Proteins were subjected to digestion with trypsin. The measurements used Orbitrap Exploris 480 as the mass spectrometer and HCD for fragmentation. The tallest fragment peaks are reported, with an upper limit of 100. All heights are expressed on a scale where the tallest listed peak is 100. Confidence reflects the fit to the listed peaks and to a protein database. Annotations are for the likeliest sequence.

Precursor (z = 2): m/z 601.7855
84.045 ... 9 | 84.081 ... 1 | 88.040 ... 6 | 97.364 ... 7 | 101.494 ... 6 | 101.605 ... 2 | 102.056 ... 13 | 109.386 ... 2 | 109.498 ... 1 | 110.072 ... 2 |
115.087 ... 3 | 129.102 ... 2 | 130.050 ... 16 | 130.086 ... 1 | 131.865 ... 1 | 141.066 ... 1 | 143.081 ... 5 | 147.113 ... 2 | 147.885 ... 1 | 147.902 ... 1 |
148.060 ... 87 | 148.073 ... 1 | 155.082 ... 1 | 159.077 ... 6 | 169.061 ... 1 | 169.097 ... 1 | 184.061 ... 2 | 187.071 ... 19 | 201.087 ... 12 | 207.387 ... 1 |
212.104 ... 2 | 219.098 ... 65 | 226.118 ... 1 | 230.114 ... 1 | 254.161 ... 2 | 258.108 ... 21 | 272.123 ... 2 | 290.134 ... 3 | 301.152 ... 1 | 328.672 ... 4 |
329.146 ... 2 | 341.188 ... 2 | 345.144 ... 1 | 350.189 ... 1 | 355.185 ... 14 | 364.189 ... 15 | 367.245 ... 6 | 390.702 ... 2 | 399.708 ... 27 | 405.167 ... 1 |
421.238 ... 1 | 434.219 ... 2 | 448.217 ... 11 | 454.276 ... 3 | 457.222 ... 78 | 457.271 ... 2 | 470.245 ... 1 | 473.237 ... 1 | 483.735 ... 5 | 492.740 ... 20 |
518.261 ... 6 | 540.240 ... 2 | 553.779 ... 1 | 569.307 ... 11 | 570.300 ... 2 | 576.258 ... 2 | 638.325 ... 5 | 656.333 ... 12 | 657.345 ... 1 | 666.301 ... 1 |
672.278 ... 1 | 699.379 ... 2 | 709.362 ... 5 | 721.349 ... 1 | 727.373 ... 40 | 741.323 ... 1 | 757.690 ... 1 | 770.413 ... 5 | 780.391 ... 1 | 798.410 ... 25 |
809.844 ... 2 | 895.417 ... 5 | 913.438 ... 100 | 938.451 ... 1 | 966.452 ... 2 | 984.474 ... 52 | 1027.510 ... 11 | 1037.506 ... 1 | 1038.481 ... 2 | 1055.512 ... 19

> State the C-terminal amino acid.
E, glutamate.

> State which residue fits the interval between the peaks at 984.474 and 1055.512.
Between the peaks lies a gap of 71.038, matching alanine (A), for which the residue mass is 71.037.

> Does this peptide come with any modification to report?
Negative.

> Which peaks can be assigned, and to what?
y1 148.06
y2 219.10
y3 290.13
b2 254.16
b3 367.25
b4 454.28
b5 569.31
b6 656.33
b6 2+ 328.67
b7 727.37
b7 2+ 364.19
b8 798.41
b8 2+ 399.71
b9 913.44
b9 2+ 457.22
b10 984.47
b10 2+ 492.74
b11 1055.51
y1-H2O 130.05
y2-H2O 201.09
y3-H2O 272.12
b6-H2O 638.33
b7-H2O 709.36
b7-H2O 2+ 355.19
b8-H2O 2+ 390.70
b9-H2O 2+ 448.22
b10-H2O 2+ 483.74
b11-H2O 1037.51
b11-NH3 1038.48
a7 699.38
a8 770.41
a11 1027.51
internal AA-CO 115.09
internal SA-H2O 141.07
internal AA 143.08
internal SA 159.08
internal AD 187.07
internal SAA-H2O 212.10
internal SAA 230.11
internal AAD 258.11
internal AADA 329.15
Imm-E-H2O 84.05
Imm-D 88.04
Imm-E 102.06

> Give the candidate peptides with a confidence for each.
RPLSDSAADAAE, 0.99

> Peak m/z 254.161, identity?
At m/z 254.161 the ion is b2, which denotes the first 2 residues (RP), charge 1+.

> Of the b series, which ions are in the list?
b2, b3, b4, b5, b6, b7, b8, b9, b10 and b11.

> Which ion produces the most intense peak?
The signal at m/z 913.438 is annotated b9: the first 9 residues (RPLSDSAAD), charge 1+.

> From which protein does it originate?
Precorrin-2 C20-methyltransferase (Pden_2535, A1B528), residues 242 to 253.